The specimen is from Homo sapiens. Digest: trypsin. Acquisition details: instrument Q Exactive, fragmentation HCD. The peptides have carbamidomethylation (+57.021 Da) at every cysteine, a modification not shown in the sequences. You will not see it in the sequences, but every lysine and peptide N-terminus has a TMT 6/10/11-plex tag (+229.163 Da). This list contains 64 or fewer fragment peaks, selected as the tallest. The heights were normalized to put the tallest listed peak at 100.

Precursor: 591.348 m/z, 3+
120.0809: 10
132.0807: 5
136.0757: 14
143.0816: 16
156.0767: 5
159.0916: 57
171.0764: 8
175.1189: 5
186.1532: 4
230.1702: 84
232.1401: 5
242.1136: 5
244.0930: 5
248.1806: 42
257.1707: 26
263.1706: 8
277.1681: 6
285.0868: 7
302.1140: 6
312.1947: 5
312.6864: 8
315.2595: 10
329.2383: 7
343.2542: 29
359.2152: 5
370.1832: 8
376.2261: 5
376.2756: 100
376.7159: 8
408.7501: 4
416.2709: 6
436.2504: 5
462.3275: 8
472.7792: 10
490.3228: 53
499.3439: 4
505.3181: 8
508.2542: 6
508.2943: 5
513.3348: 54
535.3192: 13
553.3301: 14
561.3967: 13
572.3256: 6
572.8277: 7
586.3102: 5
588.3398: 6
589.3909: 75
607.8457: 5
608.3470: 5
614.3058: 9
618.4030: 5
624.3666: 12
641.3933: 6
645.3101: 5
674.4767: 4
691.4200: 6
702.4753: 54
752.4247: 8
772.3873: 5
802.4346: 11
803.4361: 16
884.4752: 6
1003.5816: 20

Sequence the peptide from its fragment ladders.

Neutral precursor mass: 1771.022 Da, from m/z 591.348 at charge 3+.

y-ion ladder, read starting at the C-terminus, from H2O plus a proton (19.018):
y1 376.2756: +357.2578 = K(+229.16)
y2 513.3348: +137.0592 = H
y3 641.3933: +128.0585 = Q
y5 884.4752: +243.0819 = a gap, perhaps D + Q, or E + N, or G + W
Subtract the last y ion from the whole peptide (MH+): 887.55 = unidentified residues

For the b series, read from the N-terminus and start from a proton (1.007):
b1 343.2542: +342.2469 = L/I with the terminal +229.16
b2 490.3228: +147.0686 = F
b3 589.3909: +99.0681 = V
b4 702.4753: +113.0844 = L/I
b6 1003.5816: +301.1063 = a gap, perhaps D + W

b 702.4753 plus y 884.4752 differs from the neutral mass plus two protons by 186.09 = W
b 1003.5816 plus y 884.4752 differs from the neutral mass plus two protons by 115.02 = D
b 1003.5816 plus y 641.3933 differs from the neutral mass plus two protons by 128.06 = Q

The peptide comes out as LFVLWDQQHK, calculated mass 1771.019 Da. The mass differences alone cannot distinguish L from I.

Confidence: almost certain
Annotated peaks:
F immonium 120.0809
W immonium 159.0916
tag ion 230.1702
internal DQ 244.0930
y2++ 257.1707
internal WD 302.1140
y3-NH3++ 312.6864
a1 315.2595
b1 343.2542
y1 376.2756
y4-NH3++ 376.7159
a2 462.3275
b2 490.3228
y2 513.3348
a3 561.3967
b3 589.3909
y3-NH3 624.3666
y3 641.3933
a4 674.4767
b4 702.4753
y4-NH3 752.4247
y5 884.4752
b6 1003.5816